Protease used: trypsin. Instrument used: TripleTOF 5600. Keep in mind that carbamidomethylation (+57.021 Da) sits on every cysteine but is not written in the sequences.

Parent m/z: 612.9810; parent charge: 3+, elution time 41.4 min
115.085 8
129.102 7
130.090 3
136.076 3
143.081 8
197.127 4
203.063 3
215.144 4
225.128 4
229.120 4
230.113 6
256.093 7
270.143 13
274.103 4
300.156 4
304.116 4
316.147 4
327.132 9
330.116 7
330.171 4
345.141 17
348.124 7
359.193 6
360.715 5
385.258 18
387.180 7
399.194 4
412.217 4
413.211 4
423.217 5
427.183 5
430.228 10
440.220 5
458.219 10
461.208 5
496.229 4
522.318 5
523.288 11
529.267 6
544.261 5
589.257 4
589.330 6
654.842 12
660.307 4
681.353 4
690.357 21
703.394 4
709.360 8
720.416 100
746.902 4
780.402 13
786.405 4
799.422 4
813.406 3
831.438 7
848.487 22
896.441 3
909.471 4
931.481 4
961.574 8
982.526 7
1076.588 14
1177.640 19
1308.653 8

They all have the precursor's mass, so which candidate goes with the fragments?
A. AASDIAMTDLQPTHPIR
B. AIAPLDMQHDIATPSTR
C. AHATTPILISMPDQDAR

AASDIAMTDLQPTHPIR, listed as A. Matched b and y fragment ions: 19 for A, 0 for B and 0 for C.

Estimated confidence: 99%
Peak labels: a(2) 115.09, b(2) 143.08, int DI 229.12, b(3) 230.11, int ASD-H2O 256.09, int ASD 274.10, int DIA 300.16, b(4)-H2O 327.13, int MTD-H2O 330.12, b(4) 345.14, int MTD 348.12, y(6)++ 360.72, y(3) 385.26, a(5) 430.23, b(5)-H2O 440.22, b(5) 458.22, int MTDL 461.21, y(4) 522.32, b(6) 529.27, y(10)++ 589.33, y(11)++ 654.84, b(7) 660.31, y(12)-H2O++ 681.35, y(12)++ 690.36, y(6)-NH3 703.39, y(6) 720.42, y(13)++ 746.90, y(7)-NH3 831.44, y(7) 848.49, y(8) 961.57, y(9) 1076.59, y(10) 1177.64, y(11) 1308.65